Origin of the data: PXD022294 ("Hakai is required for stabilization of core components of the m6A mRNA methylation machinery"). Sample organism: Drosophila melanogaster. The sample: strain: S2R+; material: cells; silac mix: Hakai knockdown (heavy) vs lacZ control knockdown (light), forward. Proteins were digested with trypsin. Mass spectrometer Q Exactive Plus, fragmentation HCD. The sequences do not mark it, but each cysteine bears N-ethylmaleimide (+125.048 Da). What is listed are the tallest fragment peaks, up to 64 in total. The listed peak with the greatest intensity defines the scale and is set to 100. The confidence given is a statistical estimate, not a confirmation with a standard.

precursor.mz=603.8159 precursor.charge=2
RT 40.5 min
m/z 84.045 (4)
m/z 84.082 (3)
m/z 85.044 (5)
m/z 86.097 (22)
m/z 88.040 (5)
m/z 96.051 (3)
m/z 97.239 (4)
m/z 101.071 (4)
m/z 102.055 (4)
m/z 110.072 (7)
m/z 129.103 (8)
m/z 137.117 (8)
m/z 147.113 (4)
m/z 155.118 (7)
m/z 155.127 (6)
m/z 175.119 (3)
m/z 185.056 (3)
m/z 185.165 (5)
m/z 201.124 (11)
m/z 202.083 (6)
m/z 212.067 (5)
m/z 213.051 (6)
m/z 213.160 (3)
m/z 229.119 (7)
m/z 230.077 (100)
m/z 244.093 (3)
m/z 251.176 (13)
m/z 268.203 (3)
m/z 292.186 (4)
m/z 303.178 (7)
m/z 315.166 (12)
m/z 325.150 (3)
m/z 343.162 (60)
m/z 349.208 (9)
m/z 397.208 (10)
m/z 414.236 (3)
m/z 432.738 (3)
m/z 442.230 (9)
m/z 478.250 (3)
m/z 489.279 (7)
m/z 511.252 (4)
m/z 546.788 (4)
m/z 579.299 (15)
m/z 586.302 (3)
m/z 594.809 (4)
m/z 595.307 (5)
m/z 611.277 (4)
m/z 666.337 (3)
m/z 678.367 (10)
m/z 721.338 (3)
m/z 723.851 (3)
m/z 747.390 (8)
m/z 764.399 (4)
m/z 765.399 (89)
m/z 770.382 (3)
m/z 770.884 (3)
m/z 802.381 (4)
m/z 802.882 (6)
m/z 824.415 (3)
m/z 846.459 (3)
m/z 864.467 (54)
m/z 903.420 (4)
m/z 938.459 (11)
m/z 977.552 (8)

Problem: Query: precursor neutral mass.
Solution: 1205.617 Da, obtained as 2 × (m/z − 1.00728).

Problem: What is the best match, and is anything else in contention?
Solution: DNLVSVTEGHK(+8)
Reliability: very high, 99%

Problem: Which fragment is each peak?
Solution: y1 at 155.127, y2 at 292.186, y3 at 349.208, y4 at 478.250, y5 at 579.299, y6 at 678.367, y7 at 765.399, y8 at 864.467, y8++ at 432.738, y9 at 977.552, y9++ at 489.279, b2 at 230.077, b3 at 343.162, b4 at 442.230, y1-H2O at 137.117, y7-H2O at 747.390, y8-H2O at 846.459, b2-H2O at 212.067, b2-NH3 at 213.051, b3-H2O at 325.150, b5-H2O at 511.252, a1 at 88.040, a2 at 202.083, a3 at 315.166, a4 at 414.236, precursor-H2O++ at 594.809, precursor-NH3++ at 595.307, internal-LV-CO at 185.165, internal-VT at 201.124, internal-LV at 213.160, immonium E-H2O at 84.045, immonium L/I at 86.097, immonium E at 102.055, immonium H at 110.072